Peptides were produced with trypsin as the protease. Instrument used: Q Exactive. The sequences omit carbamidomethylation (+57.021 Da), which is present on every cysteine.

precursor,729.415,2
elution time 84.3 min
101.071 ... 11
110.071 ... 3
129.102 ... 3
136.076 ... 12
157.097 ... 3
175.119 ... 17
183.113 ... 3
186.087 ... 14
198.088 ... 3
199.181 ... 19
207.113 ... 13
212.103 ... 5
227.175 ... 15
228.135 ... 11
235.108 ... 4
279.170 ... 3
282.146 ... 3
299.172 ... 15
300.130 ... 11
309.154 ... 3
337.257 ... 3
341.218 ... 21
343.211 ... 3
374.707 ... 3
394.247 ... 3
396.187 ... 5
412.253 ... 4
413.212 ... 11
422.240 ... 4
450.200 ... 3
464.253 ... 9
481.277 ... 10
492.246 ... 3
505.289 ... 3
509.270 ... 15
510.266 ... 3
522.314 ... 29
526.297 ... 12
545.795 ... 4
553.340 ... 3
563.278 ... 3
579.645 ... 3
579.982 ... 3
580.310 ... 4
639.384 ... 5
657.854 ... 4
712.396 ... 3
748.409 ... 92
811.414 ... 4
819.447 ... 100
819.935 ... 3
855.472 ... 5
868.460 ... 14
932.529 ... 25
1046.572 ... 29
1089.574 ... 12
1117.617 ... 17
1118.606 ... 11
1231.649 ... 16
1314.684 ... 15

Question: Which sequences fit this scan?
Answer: ILNANIAPEPLHR (prob. 99%)

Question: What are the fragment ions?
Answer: 175.119 -> y1, 522.314 -> y4, 748.409 -> y6, 374.707 -> y6^2, 819.447 -> y7, 932.529 -> y8, 1046.572 -> y9, 1117.617 -> y10, 1231.649 -> y11, 227.175 -> b2, 341.218 -> b3, 412.253 -> b4, 526.297 -> b5, 639.384 -> b6, 505.289 -> y4-NH3, 394.247 -> b4-H2O, 509.270 -> b5-NH3, 199.181 -> a2, 186.087 -> int NA, 228.135 -> int LN, 299.172 -> int LNA, 300.130 -> int NAN, 413.212 -> int LNAN, 110.071 -> Imm-H

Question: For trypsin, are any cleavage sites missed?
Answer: Missed cleavages: none.